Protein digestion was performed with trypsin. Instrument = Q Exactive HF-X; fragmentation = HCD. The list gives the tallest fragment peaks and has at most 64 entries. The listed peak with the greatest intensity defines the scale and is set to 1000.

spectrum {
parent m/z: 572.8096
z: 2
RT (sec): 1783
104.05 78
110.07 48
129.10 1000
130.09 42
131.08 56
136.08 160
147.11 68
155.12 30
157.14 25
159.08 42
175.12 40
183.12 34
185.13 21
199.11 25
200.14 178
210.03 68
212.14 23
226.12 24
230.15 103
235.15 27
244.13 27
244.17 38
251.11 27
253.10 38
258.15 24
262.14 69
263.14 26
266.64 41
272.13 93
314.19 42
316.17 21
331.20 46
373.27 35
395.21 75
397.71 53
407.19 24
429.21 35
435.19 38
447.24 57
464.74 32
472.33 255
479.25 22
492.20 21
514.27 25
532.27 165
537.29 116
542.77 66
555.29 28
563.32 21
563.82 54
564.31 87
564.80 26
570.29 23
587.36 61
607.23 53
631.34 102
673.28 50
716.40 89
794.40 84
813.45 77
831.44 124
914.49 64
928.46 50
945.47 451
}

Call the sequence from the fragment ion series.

The precursor has m/z 572.8096 and charge 2+, which gives a neutral mass of 1143.605 Da.

Stepping through the y ions from the C-terminus, beginning from water plus a proton (19.018):
y(n) 472.33: +453.31 = a gap of unknown composition
y(n) 587.36: +115.03 = D
y(n) 716.40: +129.04 = E
y(n) 831.44: +115.04 = D
y(n) 945.47: +114.03 = N
Mass difference, last y ion to MH+: 199.14 = a gap consistent with A + K

b series (read from the N-terminus; start 1.007, a proton):
b2 200.14: +199.13 = a gap consistent with A + K
b3 314.19: +114.05 = N
b4 429.21: +115.02 = D
b6 673.28: +244.07 = a gap consistent with D + E, or M(+15.99) + P
b8 928.46: +255.18 = a gap consistent with R + V
From the last b ion up to MH+ less water: 198.14 = tentatively V + V

Partial sequence: [gap 199.13]NDED[gap 255.18][gap 198.14].

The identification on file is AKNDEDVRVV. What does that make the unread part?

199.13 Da is AK, whose residues add up to 199.132.
255.18 Da is VR, whose residues add up to 255.170.
198.14 Da is VV, whose residues add up to 198.137.
The peptide's calculated mass is 1143.588 Da.

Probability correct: 99%
Labelled peaks: b2-NH3 at 183.12, b2 at 200.14, b3 at 314.19, b4 at 429.21, b8 2+ at 464.74, y4 at 472.33, b9 2+ at 514.27, y9 2+ at 537.29, y5 at 587.36, b6 at 673.28, y6 at 716.40, y7 at 831.44, b8 at 928.46, y8 at 945.47